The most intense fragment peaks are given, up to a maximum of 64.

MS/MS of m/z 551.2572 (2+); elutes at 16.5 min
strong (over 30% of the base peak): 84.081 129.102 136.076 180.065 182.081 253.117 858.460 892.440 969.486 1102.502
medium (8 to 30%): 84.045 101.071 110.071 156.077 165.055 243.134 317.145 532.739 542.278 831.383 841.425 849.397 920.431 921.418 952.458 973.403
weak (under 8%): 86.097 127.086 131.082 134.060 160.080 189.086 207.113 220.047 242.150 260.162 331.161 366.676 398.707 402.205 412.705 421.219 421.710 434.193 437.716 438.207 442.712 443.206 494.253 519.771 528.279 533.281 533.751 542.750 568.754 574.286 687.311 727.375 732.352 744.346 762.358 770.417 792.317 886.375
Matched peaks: y1 +Y (182.081); y2 +A (253.117); y8 (886.375); y9 +S (973.403); b3 +KSD (331.161); b5 +KD (574.286); b7 +ST (762.358); b8 +S (849.397); b9 +A (920.431); b7-H2O (744.346); b8-H2O (831.383); a9 (892.440); precursor-NH3 2+ (542.750); imm K-NH3 (84.081); imm Y (136.076)
Leading candidate: KSDKDSTSAY
Confidence: 0.99
Other possibilities: none in contention
Mods: none
Formula: C45H72N12O20
Theoretical neutral mass: 1100.4986 Da
Precursor error: +1.1 ppm
Matched intensity: 38%
Bonds covered: 7 of 9
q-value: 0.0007
Protein match: PDZ domain-containing protein 4 (PDZD4, Q76G19)
Measured neutral mass: 1100.500 Da
Stretches of unproven order: K4-D5, S6-T7

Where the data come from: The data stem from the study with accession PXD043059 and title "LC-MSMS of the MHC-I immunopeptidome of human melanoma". The analysed material came from Homo sapiens. Conditions of this sample: extract: MHC class I immunoprecipitated peptides. These are peptides measured without any protease digest. MS used: orbitrap.